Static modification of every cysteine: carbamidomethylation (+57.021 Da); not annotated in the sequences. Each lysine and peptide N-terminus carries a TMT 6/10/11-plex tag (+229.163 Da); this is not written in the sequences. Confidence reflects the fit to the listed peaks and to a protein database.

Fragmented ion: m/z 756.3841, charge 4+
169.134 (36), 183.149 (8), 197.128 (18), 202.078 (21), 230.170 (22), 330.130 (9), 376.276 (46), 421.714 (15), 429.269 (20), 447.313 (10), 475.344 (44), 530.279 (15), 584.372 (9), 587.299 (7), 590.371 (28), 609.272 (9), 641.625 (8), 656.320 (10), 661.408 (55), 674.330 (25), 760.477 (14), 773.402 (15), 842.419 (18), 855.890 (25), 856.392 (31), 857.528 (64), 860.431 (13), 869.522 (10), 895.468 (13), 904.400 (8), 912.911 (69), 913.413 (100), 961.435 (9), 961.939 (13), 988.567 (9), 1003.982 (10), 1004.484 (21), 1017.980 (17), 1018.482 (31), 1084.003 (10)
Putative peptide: NADGSVSVSSTPNQDNPLMPVADVK with a sodium ion in place of a proton (+21.982 Da); the site is not settled
How sure: 0.90
Other contenders: none in contention
Precursor neutral mass: 3021.507 Da
Ions assigned:
- 169.13: int PV-CO
- 197.13: int PV
- 230.17: cleaved tag
- 376.28: y_1
- 429.27: y_6(2+)
- 475.34: y_2
- 530.28: b_3
- 587.30: b_4
- 590.37: y_3
- 656.32: b_5-H2O
- 661.41: y_4
- 674.33: b_5
- 760.48: y_5
- 773.40: b_6
- 842.42: b_7-H2O
- 857.53: y_6
- 860.43: b_7
- 988.57: y_7

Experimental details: The sample originates from Chryseobacterium sp. P567. The sample: strain: WX1; material: cells; time: 24 h; medium: doxycycline degradation medium. Proteolysis: trypsin. Acquisition details: instrument Orbitrap Exploris 480, fragmentation HCD.